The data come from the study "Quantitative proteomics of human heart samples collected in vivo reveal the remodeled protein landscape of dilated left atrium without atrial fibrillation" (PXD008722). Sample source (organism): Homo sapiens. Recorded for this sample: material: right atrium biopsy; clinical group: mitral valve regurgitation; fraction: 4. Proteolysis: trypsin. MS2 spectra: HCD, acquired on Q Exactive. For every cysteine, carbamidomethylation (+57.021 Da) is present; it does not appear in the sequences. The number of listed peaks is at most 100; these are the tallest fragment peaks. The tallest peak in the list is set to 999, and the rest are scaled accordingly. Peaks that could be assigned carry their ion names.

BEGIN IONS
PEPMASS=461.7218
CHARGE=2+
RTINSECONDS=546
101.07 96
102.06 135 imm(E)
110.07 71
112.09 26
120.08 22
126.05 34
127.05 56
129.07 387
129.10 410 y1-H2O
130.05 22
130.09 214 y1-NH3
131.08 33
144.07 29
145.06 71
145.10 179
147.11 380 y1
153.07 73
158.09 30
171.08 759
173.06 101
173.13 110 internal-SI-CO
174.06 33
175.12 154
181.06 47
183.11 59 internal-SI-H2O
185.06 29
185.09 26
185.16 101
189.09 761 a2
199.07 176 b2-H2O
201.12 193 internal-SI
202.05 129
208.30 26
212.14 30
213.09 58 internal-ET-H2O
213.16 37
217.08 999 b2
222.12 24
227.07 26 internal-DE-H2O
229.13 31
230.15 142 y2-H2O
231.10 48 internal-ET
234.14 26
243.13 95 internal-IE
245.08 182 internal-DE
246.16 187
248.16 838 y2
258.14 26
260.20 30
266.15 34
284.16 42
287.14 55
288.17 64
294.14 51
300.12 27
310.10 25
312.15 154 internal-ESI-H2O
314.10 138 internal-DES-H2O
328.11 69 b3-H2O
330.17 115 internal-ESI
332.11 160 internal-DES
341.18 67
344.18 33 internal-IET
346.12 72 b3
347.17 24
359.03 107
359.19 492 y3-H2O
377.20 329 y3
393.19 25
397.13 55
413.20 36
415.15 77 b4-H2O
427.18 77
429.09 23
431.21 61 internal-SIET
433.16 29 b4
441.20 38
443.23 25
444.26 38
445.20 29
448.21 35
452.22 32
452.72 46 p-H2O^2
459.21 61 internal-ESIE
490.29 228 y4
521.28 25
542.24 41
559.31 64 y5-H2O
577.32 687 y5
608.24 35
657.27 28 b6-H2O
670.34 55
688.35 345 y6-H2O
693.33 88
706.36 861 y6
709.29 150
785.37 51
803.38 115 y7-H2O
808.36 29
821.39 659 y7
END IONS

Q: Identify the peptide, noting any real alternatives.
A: TDESIETK
Confidence: confident

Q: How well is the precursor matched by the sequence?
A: The m/z calculates to 461.7218, so the error is -0.1 ppm.

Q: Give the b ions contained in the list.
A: b2, b3 and b4.